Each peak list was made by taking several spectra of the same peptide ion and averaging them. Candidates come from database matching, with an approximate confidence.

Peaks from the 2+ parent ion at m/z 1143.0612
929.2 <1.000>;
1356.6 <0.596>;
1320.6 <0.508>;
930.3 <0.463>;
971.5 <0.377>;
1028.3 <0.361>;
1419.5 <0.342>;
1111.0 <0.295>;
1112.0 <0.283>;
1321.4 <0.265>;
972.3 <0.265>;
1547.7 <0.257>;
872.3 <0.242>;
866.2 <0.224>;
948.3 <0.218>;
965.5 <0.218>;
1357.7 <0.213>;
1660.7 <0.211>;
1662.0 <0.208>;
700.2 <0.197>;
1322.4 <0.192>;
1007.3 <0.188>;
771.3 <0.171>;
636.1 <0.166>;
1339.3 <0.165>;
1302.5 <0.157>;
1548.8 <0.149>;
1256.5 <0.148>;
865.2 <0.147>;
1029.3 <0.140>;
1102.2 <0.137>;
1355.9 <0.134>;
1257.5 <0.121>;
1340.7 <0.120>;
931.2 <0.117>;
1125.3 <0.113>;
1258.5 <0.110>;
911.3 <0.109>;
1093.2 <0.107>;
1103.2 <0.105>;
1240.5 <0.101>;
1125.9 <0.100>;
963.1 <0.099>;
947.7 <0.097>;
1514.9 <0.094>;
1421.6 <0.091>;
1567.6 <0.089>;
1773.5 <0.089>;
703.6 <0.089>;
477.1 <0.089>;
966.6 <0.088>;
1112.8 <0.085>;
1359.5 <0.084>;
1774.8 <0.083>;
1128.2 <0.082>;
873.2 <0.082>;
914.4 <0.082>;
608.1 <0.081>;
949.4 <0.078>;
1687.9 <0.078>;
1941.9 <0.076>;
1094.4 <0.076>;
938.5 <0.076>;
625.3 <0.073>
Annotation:
  700.2 y6
  771.3 y7 +A
  872.3 y8 +T
  929.2 y9 +G
  1028.3 y10 +V
  1320.6 y12 +YE
  1419.5 y13 +V
  1547.7 y14 +Q
  1660.7 y15 +L
  1941.9 y18 +PAI
  971.5 y18++
  625.3 b7
  866.2 b9 +LQ
  965.5 b10 +V
  1356.6 b13 +YEV
  1514.9 b15 +GT
  911.3 y9-H2O
  1302.5 y12-H2O
  608.1 b7-NH3
  948.3 b10-NH3
  1240.5 b12-NH3
  1567.6 b16-H2O
  873.2 y8 iso1
  930.3 y9 iso1
  949.4 b10-NH3 iso1
  966.6 b10 iso1
  1029.3 y10 iso1
  1321.4 y12 iso1
  1357.7 b13 iso1
  1548.8 y14 iso1
Peptide candidates:
  TGNAPAILQVYEVGTATM[Oxidation]M[Oxidation]ASK	firm, 99%
Cleavages seen: 10 of 21 | Species: Escherichia coli

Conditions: Species sampled: Escherichia coli. These are CID spectra. Low-resolution MS/MS; allow 0.5 m/z on fragment masses.